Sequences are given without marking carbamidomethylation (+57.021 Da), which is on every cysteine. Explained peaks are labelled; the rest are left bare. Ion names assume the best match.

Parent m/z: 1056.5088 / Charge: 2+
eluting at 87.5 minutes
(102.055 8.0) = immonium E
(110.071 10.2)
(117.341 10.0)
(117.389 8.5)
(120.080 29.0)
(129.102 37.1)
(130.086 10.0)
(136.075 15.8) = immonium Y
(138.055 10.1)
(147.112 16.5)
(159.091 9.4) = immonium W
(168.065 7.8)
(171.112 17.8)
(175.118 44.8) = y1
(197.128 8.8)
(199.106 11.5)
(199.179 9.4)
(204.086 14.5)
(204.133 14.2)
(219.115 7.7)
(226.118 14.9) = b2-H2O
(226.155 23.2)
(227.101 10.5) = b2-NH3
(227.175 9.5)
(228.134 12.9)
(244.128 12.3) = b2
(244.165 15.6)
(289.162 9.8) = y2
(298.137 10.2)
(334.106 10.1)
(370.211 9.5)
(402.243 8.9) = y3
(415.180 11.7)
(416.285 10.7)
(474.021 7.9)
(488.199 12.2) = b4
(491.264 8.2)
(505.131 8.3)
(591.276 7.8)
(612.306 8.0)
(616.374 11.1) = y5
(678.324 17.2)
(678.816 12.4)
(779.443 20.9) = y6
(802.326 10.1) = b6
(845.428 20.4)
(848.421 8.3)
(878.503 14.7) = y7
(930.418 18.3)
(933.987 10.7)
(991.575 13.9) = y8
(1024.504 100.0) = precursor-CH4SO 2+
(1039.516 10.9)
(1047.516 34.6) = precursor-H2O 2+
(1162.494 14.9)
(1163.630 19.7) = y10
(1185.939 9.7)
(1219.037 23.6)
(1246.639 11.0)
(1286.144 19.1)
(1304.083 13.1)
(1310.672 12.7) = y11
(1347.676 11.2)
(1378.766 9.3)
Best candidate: KDEDWQM(ox)GDIVYTLLNR
Match confidence: near certain
Calculated monoisotopic mass: 2110.9994 Da | Error: +1.7 ppm | Share of listed intensity explained: 40% | Bonds covered: 11 of 16 | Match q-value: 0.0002 | Order taken from the database: K1-D2, E3-D4, W5-Q6, G8-D9, T13-L14

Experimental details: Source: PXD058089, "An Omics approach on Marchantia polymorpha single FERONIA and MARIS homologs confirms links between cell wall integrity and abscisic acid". Species: Marchantia polymorpha. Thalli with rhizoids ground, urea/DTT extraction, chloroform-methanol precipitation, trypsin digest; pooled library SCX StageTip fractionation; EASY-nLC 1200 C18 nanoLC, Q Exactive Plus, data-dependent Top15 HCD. Sample details: run type: fraction series; material: thallus with rhizoids; pooled conditions: Tak-1, Tak-2, Mpfer-1, Mpmri-1; extract: strong cation exchange fractionation; fraction: SCX fraction 8. The peptides come from proteins digested with trypsin. The spectra come from Q Exactive Plus, and fragmentation was by HCD.